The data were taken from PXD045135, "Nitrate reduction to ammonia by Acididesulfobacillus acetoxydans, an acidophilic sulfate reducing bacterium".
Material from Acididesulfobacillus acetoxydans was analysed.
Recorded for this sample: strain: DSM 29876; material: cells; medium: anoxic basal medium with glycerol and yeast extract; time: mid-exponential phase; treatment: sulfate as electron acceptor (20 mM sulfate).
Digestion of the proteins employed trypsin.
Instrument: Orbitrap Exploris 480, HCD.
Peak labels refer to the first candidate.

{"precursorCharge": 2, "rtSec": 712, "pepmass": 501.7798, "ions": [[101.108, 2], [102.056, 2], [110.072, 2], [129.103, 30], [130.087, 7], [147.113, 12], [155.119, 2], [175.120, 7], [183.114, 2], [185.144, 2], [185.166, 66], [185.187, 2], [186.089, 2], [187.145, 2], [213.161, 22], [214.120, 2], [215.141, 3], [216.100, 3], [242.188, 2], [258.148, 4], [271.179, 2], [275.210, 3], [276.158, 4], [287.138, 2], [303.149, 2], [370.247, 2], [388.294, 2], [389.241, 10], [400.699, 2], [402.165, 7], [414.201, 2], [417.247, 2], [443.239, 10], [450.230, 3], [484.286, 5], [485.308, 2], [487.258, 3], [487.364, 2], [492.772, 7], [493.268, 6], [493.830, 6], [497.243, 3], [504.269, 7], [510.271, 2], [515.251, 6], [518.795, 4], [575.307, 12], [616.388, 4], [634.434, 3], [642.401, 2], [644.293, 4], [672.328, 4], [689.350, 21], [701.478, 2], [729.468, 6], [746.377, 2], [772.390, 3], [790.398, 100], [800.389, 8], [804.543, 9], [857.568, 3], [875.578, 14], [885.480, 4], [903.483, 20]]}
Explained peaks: y1 (147.113); y2 (276.158); y3 (389.241); y4 (504.269); y5 (575.307); y6 (689.350); y7 (790.398); y8 (903.483); b2 (213.161); y1-H2O (129.103); y1-NH3 (130.087); y2-H2O (258.148); y6-NH3 (672.328); y7-H2O (772.390); y8-H2O (885.480); y8-H2O++ (443.239); a2 (185.166); precursor-H2O++ (492.772); precursor-NH3++ (493.268); internal-NA (186.089); internal-LT-CO (187.145); internal-LT (215.141); internal-TN (216.100); internal-TNA (287.138); internal-TNAD (402.165); internal-NADL (414.201); immonium K (101.108); immonium E (102.056)
Possible peptides: {"VLTNADLEK": 0.99}
Mods: none | Monoisotopic mass: 1001.5393 Da | Cleavages seen: 8 of 8 | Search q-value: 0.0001 | Protein: Beta-ketoacyl-[acyl-carrier-protein] synthase III (fabH, A0A8S0X6P8) | Location: 17-25 | Organism: Acididesulfobacillus acetoxydans | Stretches of unproven order: none
Further peaks fit a co-eluting peptide: KAGIFVLKK (2+, m/z 502.34): y2 (275.210); b4 (370.247); y3 (388.294); y4 (487.364); b6 (616.388); y5 (634.434); b7 (729.468); y7 (804.543); b8 (857.568); y8 (875.578)